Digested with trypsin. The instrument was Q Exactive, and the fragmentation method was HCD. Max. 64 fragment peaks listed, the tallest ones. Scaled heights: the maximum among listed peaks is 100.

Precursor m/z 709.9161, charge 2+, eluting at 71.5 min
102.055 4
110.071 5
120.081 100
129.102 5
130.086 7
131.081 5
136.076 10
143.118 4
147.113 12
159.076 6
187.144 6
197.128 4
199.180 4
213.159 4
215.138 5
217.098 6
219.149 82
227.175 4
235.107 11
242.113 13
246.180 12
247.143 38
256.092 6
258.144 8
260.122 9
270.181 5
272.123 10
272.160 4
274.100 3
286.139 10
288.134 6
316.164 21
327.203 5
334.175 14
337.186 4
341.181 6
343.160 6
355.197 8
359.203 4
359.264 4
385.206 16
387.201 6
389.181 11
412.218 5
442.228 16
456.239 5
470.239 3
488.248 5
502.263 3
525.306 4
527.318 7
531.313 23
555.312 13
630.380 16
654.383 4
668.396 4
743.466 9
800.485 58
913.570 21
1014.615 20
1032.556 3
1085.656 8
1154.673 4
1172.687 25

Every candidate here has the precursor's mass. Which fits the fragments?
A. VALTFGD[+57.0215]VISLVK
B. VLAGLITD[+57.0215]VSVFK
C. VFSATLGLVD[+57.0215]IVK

Chosen: C (VFSATLGLVD[+57.0215]IVK). Matches (b and y ions) = 3 for A, 2 for B and 13 for C.

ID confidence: 90%
Interpreted peaks: imm(F) at 120.081, y(1)-H2O at 129.102, y(1)-NH3 at 130.086, int(SA-CO) at 131.081, y(1) at 147.113, int(SA) at 159.076, int(TL-CO) at 187.144, int(TL-H2O) at 197.128, int(LV) at 213.159, int(TL) at 215.138, int(FS-H2O) at 217.098, a(2) at 219.149, int(FS) at 235.107, int(SAT-H2O) at 242.113, y(2) at 246.180, b(2) at 247.143, int(D[+57.0215]I-CO) at 258.144, int(SAT) at 260.122, int(GLV) at 270.181, int(VD[+57.0215]) at 272.123, int(TLG) at 272.160, int(D[+57.0215]I) at 286.139, b(3)-H2O at 316.164, b(3) at 334.175, y(3) at 359.264, int(LVD[+57.0215]) at 385.206, b(4)-H2O at 387.201, int(GLVD[+57.0215]) at 442.228, b(5)-H2O at 488.248, y(4) at 531.313, y(5) at 630.380, y(6) at 743.466, y(7) at 800.485, y(8) at 913.570, y(9) at 1014.615, y(10) at 1085.656, y(11)-H2O at 1154.673, y(11) at 1172.687